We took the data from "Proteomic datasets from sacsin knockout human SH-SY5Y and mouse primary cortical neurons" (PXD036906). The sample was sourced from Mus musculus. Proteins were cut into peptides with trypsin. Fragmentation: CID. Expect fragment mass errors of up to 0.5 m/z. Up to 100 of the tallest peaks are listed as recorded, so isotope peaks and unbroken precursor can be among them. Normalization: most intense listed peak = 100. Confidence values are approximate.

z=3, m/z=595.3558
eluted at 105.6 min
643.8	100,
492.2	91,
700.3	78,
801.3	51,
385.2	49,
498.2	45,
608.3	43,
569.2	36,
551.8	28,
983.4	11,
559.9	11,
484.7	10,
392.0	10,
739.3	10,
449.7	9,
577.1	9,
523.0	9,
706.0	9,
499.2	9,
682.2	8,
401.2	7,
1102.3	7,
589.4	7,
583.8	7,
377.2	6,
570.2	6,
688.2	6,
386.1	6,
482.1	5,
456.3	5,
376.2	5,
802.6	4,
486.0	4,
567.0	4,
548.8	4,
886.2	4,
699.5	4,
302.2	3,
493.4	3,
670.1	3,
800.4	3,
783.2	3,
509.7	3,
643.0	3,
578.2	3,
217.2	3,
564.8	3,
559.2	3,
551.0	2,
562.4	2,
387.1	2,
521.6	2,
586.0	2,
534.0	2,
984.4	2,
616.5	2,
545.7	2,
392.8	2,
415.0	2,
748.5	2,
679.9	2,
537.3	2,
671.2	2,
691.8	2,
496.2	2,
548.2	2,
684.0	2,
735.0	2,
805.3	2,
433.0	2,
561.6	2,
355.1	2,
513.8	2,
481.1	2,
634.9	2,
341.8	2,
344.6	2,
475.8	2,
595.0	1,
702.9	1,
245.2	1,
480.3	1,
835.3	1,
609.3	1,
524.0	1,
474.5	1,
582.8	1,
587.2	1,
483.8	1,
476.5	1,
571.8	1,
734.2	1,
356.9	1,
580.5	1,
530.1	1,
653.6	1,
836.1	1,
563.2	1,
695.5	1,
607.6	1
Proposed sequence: (tmt)-DLETLPFGIALPIR [almost certain, 99%]
PTMs: a TMT 6/10/11-plex tag on the N-terminus; Theoretical neutral mass: 1783.0447 Da; Error: +0.5 ppm; Matched intensity: 73%; Species: Mus musculus; Neutral mass: 1783.046 Da
Peaks accounted for: {"643.8": "b10^2+", "492.2": "y9^2+", "700.3": "b11^2+", "801.3": "b5", "385.2": "y3", "498.2": "y4", "608.3": "b9^2+", "569.2": "y5", "551.8": "b8^2+", "983.4": "y9", "739.3": "y7", "449.7": "b6^2+", "523.0": "b7^2+", "499.2": "y4 iso1", "682.2": "y6", "1102.3": "b8", "570.2": "y5 iso1", "688.2": "b4", "386.1": "y3 iso1", "548.8": "y10^2+", "559.2": "a3", "984.4": "y9 iso1"}